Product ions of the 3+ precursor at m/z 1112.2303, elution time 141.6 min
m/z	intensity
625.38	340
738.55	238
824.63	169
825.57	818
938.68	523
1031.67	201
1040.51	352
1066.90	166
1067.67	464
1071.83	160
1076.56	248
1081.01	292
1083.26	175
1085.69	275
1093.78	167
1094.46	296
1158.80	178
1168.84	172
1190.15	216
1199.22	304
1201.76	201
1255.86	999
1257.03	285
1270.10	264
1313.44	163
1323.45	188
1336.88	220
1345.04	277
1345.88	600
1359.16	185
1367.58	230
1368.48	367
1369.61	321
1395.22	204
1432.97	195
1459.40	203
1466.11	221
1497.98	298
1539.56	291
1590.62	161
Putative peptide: NDGMNISDTLIK[+8.0142]DSPLDIESTEISINNLVR[+10.0083] [0.90]
Modifications: a heavy SILAC label on K12 and a heavy SILAC label on R30
Chemical formula: C127[13C]12H234N32[15N]6O53S
Matched intensity: 54%
Bond coverage: 11 of 29
Protein match: DUF4393 domain-containing protein (NWMN_0274, A0A0H3KFS4)
Residues: 154-183
Organism: Staphylococcus aureus
Order not fixed by the main ion series: N1-M4, N5-I6, S7-I11, K12-D17, I18-E19, N26-R30
Ion assignments: 625.38 = y5; 738.55 = y6; 825.57 = y7; 938.68 = y8; 1067.67 = y9; 1168.84 = y10; 1497.98 = y13; 1081.01 = y19^2; 1345.88 = y24^2; 1459.40 = y26^2; 1040.51 = b19^2; 1199.22 = b22^2; 1336.88 = y24-H2O^2; 1031.67 = b19-H2O^2; 1190.15 = b22-H2O^2; 1255.86 = y11 or b23^2

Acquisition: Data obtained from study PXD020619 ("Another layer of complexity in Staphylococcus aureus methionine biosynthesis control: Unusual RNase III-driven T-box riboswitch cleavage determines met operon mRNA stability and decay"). Source species: Staphylococcus aureus subsp. aureus str. Newman. Enzymatic digestion was performed using trypsin. MS2 fragmentation method: CID. Fragments were measured at unit resolution, so match them within 0.5 m/z.